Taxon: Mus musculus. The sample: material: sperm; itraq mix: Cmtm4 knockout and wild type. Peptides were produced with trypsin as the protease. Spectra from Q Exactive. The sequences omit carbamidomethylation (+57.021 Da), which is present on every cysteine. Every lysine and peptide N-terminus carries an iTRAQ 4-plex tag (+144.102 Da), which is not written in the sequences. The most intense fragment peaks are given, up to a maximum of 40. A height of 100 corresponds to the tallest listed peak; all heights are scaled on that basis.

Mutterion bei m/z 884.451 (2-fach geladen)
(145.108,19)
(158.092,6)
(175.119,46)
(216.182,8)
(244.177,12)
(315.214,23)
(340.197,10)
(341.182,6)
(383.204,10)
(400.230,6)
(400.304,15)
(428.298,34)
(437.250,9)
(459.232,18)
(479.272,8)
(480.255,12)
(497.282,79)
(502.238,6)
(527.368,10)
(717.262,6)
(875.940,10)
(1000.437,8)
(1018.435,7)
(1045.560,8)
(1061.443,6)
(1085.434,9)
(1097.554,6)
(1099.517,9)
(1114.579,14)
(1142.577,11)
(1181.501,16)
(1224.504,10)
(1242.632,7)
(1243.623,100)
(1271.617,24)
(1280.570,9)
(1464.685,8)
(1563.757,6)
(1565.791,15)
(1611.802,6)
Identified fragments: 175.119 = y1 +R, 400.230 = y4 +PGA, 497.282 = y5 +P, 244.177 = b1 +V, 315.214 = b2 +A, 428.298 = b3 +L, 527.368 = b4 +V, 1271.617 = b10, 158.092 = y1-NH3, 383.204 = y4-NH3, 480.255 = y5-NH3, 1061.443 = y10-NH3, 1224.504 = y11-NH3, 216.182 = a1, 400.304 = a3, 1243.623 = a10, 875.940 = precursor-NH3++, 145.108 = intact tag
Call: VALVYGQMNEPPGAR and a sodium ion in place of a proton (+21.982 Da), position not fixed by the fragments
How sure: strong, 90%